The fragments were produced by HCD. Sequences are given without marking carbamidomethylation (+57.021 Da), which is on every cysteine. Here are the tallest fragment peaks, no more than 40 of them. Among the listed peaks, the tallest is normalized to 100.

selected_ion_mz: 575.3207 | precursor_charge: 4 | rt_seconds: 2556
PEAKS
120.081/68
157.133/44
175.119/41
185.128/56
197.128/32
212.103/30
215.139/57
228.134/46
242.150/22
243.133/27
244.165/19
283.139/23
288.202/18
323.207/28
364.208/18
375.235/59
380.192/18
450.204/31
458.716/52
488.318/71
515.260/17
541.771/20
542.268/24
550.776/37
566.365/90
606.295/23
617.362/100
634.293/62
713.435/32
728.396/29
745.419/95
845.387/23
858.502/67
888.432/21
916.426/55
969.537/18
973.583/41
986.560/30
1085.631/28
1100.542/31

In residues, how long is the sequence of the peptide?
A total of 20 residues.

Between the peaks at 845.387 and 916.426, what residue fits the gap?
Taking the difference yields 71.039, in agreement with alanine (A), residue mass 71.037.

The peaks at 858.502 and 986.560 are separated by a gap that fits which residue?
The gap is 128.058, which matches glutamine (Q), residue mass 128.059.

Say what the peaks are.
  175.119 y1
  288.202 y2
  375.235 y3
  488.318 y4
  617.362 y5
  745.419 y6
  858.502 y7
  986.560 y8
  1085.631 y9
  634.293 b5
  845.387 b7
  916.426 b8
  458.716 b8^2+
  515.260 b9^2+
  1100.542 b10
  550.776 b10^2+
  728.396 y6-NH3
  364.208 y6-H2O^2+
  969.537 y8-NH3
  450.204 b8-NH3^2+
  541.771 b10-H2O^2+
  542.268 b10-NH3^2+
  606.295 a5
  888.432 a8
  157.133 int. AI-CO
  185.128 int. AI
  212.103 int. PN
  215.139 int. EL-CO
  228.134 int. VQ
  242.150 int. QL
  243.133 int. EL
  283.139 int. PNA
  120.081 Imm-F

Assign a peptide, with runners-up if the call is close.
FRDNTPNAIAIVQLQELSLR
Estimated confidence: secure

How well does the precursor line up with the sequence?
Computed m/z 575.3196, giving +2.0 ppm error.

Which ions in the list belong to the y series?
y1, y2, y3, y4, y5, y6, y7, y8 and y9.

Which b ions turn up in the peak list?
b5, b7, b8, b9 and b10.